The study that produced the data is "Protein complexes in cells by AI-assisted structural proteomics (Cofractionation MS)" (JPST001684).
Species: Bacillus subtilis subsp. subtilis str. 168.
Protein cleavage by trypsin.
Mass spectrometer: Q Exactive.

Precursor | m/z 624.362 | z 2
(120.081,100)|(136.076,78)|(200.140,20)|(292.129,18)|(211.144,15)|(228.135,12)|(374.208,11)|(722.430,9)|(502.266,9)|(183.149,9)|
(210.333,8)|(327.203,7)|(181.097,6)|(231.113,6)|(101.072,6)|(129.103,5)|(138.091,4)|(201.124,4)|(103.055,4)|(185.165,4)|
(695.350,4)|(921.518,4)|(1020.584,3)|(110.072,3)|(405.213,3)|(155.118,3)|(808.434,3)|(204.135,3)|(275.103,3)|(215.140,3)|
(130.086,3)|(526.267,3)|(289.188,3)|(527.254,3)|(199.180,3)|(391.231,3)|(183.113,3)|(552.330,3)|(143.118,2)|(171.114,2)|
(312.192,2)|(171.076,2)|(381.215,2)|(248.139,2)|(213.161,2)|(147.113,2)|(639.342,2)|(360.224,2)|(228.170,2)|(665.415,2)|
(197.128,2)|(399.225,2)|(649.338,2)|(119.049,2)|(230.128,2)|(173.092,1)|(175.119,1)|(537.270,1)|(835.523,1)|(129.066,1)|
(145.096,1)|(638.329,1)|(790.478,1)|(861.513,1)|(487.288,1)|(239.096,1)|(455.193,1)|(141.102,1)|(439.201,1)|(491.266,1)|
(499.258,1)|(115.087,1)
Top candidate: NIVLIGFMGVGK (99%)
Monoisotopic mass: 1246.7108 Da
Matched intensity: 38%
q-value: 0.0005
From protein: Shikimate kinase (aroK, P37944)
Measured neutral mass: 1246.709 Da
Order not fixed by the main ion series: N1-I2, G9-V10
What each peak is: 120.08 (F immonium) | 129.10 (y1-H2O) | 130.09 (y1-NH3) | 147.11 (y1) | 200.14 (a2) | 204.14 (y2) | 228.14 (b2) | 327.20 (b3) | 360.22 (y4) | 491.27 (y5) | 638.33 (y6) | 695.35 (y7) | 808.43 (y8) | 921.52 (y9) | 1020.58 (y10)